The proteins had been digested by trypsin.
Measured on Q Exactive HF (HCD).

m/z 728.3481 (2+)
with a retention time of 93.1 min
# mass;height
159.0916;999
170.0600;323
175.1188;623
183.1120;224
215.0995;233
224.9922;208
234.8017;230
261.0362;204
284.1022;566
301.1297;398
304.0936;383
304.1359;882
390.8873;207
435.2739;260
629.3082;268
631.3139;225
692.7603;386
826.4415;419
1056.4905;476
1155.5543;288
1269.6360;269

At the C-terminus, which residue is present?
That is arginine (R).

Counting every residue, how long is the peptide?
Residues: 11.

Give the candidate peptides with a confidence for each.
#1 WNVDDVYEFIR (high)

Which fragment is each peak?
159.0916 is immonium W, 175.1188 is y1, 284.1022 is b2-NH3, 301.1297 is b2, 435.2739 is y3, 826.4415 is y6, 1056.4905 is y8, 1155.5543 is y9, 1269.6360 is y10

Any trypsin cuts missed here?
None.

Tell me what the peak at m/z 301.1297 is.
That's b2 at m/z 301.1297, in other words the first 2 residues (WN), charge 1+.